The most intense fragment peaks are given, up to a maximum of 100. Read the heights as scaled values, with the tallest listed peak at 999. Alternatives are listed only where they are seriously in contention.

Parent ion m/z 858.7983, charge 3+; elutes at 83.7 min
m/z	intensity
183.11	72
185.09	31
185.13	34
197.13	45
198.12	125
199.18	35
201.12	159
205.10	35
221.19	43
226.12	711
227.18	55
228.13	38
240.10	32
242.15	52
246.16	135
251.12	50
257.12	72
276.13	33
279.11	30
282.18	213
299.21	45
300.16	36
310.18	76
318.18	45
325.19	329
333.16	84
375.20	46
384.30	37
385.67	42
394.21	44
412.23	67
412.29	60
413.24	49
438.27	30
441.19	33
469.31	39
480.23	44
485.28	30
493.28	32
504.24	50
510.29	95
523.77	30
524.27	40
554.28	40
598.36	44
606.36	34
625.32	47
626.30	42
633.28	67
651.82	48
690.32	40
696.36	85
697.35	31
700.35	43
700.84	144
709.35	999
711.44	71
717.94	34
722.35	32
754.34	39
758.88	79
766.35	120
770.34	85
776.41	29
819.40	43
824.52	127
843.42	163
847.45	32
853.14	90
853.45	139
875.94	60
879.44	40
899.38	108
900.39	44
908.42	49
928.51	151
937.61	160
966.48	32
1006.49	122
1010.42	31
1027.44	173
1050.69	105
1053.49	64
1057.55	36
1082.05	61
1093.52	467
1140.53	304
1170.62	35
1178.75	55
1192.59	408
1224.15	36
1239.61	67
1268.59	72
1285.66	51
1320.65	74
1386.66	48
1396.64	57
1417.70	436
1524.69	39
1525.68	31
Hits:
* KGLLGELILLQQQIQEHEEEAR, 0.99
Modifications: none
Molecular formula: C112H188N32O37
Monoisotopic mass: 2573.3813 Da
Error: -3.2 ppm
Explained intensity: 28%
Backbone bonds with an ion: 18 of 21
Ions assigned: 246.16 -> y2 | 282.18 -> b3-NH3 | 299.21 -> b3 | 300.16 -> int(LGE) | 375.20 -> y3 | 384.30 -> a4 | 385.67 -> y6²⁺ | 412.29 -> b4 | 413.24 -> int(LLGE) | 441.19 -> y7-H2O²⁺ | 469.31 -> b5 | 504.24 -> y4 | 598.36 -> b6 | 633.28 -> y5 | 690.32 -> y11-NH3²⁺ | 711.44 -> b7 | 717.94 -> b13²⁺ | 754.34 -> y12-NH3²⁺ | 770.34 -> y6 | 819.40 -> y13²⁺ | 824.52 -> b8 | 853.14 -> parent-NH3³⁺ | 875.94 -> y14²⁺ | 899.38 -> y7 | 937.61 -> b9 | 1010.42 -> y8-NH3 | 1027.44 -> y8 | 1050.69 -> b10 | 1082.05 -> y18²⁺ | 1140.53 -> y9 | 1178.75 -> b11 | 1268.59 -> y10 | 1396.64 -> y11 | 1524.69 -> y12

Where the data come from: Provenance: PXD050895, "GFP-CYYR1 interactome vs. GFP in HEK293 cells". Sample from Homo sapiens. The study asks which proteins interact with the previously uncharacterised protein CYYR1. HEK293 cells were transfected with GFP-CYYR1 or GFP alone, and lysates were purified on GFP-Trap resin and compared by label-free quantitative proteomics, with five biological replicates per condition. Conditions of this sample: strain: HEK293; material: cell lysate; extract: GFP-Trap affinity pull-down. Peptides were generated by digestion with trypsin. How were the spectra acquired? On Q Exactive HF-X, using HCD.